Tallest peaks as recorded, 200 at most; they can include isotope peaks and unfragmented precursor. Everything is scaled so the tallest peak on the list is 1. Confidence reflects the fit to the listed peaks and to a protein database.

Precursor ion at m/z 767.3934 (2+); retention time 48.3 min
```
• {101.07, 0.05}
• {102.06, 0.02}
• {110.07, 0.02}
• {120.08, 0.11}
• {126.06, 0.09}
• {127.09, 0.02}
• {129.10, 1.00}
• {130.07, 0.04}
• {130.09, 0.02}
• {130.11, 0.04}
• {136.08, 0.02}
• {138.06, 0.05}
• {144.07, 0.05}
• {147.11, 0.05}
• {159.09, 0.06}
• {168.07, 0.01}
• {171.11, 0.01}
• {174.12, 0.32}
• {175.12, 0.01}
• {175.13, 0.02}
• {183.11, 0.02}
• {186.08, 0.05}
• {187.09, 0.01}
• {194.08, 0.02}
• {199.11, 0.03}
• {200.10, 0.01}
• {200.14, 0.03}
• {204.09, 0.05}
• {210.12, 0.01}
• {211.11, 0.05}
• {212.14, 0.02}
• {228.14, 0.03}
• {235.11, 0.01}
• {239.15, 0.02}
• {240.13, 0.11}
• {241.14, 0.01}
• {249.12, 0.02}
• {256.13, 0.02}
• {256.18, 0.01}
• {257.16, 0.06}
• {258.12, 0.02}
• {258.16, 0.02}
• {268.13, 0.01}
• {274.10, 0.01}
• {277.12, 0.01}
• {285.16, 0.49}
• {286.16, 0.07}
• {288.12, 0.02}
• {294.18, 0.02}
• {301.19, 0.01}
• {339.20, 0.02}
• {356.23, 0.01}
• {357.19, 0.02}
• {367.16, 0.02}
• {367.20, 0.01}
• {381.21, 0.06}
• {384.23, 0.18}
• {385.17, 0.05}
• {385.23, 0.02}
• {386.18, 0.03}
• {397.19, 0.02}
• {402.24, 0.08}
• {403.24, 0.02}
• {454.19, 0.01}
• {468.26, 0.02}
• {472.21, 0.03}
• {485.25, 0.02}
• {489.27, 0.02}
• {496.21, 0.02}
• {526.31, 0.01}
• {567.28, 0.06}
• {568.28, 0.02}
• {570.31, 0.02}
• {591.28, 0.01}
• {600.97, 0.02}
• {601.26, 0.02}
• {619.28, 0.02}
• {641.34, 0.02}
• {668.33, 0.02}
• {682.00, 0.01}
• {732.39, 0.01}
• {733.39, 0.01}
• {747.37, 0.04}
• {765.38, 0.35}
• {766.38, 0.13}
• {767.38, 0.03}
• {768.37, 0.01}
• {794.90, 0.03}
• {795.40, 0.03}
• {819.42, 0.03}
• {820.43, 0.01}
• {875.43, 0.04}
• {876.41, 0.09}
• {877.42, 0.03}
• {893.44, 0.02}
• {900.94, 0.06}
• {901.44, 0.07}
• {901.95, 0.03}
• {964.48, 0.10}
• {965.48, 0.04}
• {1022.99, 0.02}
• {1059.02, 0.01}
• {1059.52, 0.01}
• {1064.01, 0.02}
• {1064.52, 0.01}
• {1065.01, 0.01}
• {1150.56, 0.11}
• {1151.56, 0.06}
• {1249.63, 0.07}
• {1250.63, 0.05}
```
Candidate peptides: {"[Carbamidomethyl]-VQVWAQPTGESFK": 0.75}
Measured neutral mass: 1532.772 Da
Annotation:
101.07,imm Q
102.06,imm E
120.08,imm F
129.10,a1
130.09,y1-NH3
130.11,a1 M+1
147.11,y1
159.09,imm W
171.11,int(PT-CO)
199.11,int(PT)
200.10,int(AQ)
200.14,int(QV-CO)
228.14,int(QV)
235.11,int(SF)
256.13,int(PTG)
257.16,a2
258.12,int(WA)
258.16,int(VW-CO)
268.13,b2-NH3
274.10,int(GES)
285.16,b2
286.16,int(VW)
288.12,int(TGE)
294.18,y2
356.23,a3
357.19,int(VWA)
367.20,b3-NH3
381.21,y3
384.23,b3
385.17,int(PTGE)
385.23,b3 M+1
386.18,int(WAQ)
472.21,int(PTGES)
485.25,int(QVWA)
567.28,y5
568.28,y5 M+1
570.31,b4
619.28,int(PTGESF)
641.34,b5
668.33,y6
747.37,y7-H2O
765.38,y7
766.38,y7 M+1
767.38,y7 M+2
875.43,y8-H2O
876.41,y8-NH3
877.42,y8-NH3 M+1
893.44,y8
964.48,y9
965.48,y9 M+1
1150.56,y10
1151.56,y10 M+1
1249.63,y11
1250.63,y11 M+1

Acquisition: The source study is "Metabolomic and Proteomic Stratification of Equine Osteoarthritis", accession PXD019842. The origin of the sample is Equus caballus. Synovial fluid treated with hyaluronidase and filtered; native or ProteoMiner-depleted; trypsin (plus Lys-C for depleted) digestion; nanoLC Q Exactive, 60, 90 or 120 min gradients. Recorded for this sample: material: synovial fluid; extract: ProteoMiner depleted. enzyme=trypsin. Acquisition instrument: Q Exactive.